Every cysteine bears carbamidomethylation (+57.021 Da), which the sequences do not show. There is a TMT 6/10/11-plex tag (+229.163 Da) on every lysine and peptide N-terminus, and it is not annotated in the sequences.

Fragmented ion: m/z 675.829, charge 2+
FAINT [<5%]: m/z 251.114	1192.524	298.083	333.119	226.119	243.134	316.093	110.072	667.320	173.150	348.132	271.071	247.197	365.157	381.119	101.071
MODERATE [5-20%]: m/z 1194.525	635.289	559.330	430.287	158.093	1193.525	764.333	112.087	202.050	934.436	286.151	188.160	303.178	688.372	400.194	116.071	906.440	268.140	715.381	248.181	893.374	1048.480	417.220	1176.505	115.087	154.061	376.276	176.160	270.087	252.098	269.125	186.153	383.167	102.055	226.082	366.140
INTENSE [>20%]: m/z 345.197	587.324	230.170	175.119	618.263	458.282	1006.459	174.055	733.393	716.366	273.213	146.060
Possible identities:
* DLEEW(diox)NQR	high, 90%
PTMs: dioxidation on W5; Elemental formula: C54[13C]4H88N15[15N]O21; Share of listed intensity explained: 66%; Protein match: Clathrin light chain B (Cltb, Q6IRU5); Residues: 135-142; Observed mass: 1349.643 Da; Order taken from the database: none
Peak annotations:
175.12 y1+ +R
303.18 y2+ +Q
417.22 y3+ +N
635.29 y4+ +W(diox)
764.33 y5+ +E
893.37 y6+ +E
1006.46 y7+ +L
345.20 b1+ +D
458.28 b2+ +L
587.32 b3+ +E
716.37 b4+ +E
934.44 b5+ +W(diox)
1048.48 b6+ +N
158.09 y1-NH3+
286.15 y2-NH3+
400.19 y3-NH3+
618.26 y4-NH3+
430.29 a2+
559.33 a3+
688.37 a4+
906.44 a5+
667.32 prec-NH3++
243.13 internal-LE
333.12 internal-W(diox)N
101.07 Imm-Q
102.06 Imm-E
112.09 Imm-R-NH3
230.17 intact tag

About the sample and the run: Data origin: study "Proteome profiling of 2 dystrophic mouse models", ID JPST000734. Material from Mus musculus was analysed. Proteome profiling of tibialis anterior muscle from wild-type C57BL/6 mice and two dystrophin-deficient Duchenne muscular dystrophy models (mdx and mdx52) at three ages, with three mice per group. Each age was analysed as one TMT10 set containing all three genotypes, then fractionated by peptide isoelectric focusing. Sample details: strain: C57BL/6 background; material: tibialis anterior muscle; health: mixed: healthy and Duchenne muscular dystrophy models; time: 16 weeks of age; multiplexed genotypes: wild type, mdx, mdx52 (3 mice each); fraction: IEF fraction 21. Digestion: trypsin. Which instrument and fragmentation? Q Exactive and HCD.